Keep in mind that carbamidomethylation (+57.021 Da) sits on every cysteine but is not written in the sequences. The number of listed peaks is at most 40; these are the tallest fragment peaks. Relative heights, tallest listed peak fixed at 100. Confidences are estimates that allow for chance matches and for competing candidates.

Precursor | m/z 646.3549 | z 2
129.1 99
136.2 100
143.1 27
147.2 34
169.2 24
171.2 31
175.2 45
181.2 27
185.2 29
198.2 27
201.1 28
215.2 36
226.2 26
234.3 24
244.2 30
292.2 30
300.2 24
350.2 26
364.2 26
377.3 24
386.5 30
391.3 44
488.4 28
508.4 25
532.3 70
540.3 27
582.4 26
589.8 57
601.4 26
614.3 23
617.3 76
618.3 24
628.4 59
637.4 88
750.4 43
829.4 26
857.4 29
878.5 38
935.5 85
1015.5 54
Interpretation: IDKGQFDSIIR
Match probability: 99%
Calculated monoisotopic mass: 1290.6932 Da; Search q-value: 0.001; Protein's organism: Salmonella phage; Measured neutral mass: 1290.695 Da; Residues whose order the peaks leave open: F6-D7, S8-I10
Peaks accounted for: y1 = 175.2 | y4 = 488.4 | y6 = 750.4 | y7 = 878.5 | y8 = 935.5 | y9++ = 532.3 | y10++ = 589.8 | a2 = 201.1 | parent-H2O++ = 637.4

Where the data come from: The sample was prepared from Salmonella phage SPN3US. Cleaved with trypsin. The measurements were made on Orbitrap Fusion Lumos. The fragment scans are low resolution (about ±0.5 m/z).